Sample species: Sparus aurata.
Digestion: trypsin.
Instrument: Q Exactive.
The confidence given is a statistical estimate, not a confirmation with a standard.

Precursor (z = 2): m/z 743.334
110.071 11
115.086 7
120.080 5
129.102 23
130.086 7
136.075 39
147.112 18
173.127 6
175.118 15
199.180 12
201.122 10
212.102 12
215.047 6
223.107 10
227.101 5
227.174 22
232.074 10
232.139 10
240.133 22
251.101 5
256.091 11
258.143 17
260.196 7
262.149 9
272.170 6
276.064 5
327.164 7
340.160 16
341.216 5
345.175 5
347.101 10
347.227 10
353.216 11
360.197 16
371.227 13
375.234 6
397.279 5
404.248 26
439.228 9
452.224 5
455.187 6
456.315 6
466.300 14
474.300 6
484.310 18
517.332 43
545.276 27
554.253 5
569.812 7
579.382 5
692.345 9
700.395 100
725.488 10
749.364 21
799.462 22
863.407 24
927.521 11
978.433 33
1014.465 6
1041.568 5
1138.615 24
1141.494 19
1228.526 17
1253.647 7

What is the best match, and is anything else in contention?
GSLSYDNGFGQGAGR
Confidence: probable

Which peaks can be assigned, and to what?
Imm-Y 136.08 | y10+ 978.43 | y6+ 545.28 | y9+ 863.41 | b3-H2O+ 240.13 | y8+ 749.36 | y11+ 1141.49 | b3+ 258.14 | y12+ 1228.53 | y4+ 360.20 | y1+ 175.12 | y2+ 232.14 | y7+ 692.35 | b4-H2O+ 327.16 | b4+ 345.18 | Imm-F 120.08

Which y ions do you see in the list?
y1, y2, y4, y6, y7, y8, y9, y10, y11 and y12.

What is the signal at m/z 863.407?
The signal at m/z 863.407 corresponds to y9+, namely the last 9 residues (NGFGQGAGR), charge 1+.